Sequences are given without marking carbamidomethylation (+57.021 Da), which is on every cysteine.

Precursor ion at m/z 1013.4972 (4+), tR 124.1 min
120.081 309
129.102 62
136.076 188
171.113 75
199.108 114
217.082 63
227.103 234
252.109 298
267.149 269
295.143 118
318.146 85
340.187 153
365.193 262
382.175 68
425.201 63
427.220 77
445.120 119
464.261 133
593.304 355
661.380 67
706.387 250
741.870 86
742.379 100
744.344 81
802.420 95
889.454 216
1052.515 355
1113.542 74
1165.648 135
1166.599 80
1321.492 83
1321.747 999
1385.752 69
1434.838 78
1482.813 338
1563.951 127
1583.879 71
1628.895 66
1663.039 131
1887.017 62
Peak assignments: 802.420 [y7], 889.454 [y8], 1052.515 [y9], 741.870 [y13++], 1113.542 [y20++], 295.143 [b2], 382.175 [b3], 129.102 [y1-H2O], 267.149 [a2], 318.146 [int(PGY)], 340.187 [int(PEI)], 425.201 [int(PTPE)], 427.220 [int(PEIS)], 120.081 [immonium F], 136.076 [immonium Y]
Call: FFSELEFGKPSSAISPTPEISSETPGYIYSSNFHAVK
Est. probability: 0.60
Close rivals: none close
Precursor neutral mass: 4049.960 Da
Probable co-eluting peptide: NHLVEIPPNLPSSLVELR (2+), giving 252.109 [b2], 365.193 [b3], 464.261 [b4], 593.304 [b5], 706.387 [b6], 1321.747 [y12], 1434.838 [y13]

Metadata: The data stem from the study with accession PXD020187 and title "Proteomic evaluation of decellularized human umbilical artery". The analysed material came from Homo sapiens. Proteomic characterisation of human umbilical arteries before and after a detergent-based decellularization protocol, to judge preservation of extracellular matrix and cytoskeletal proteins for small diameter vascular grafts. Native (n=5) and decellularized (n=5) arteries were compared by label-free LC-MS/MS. Proteolysis was carried out with trypsin. Which instrument and fragmentation? LTQ and HCD.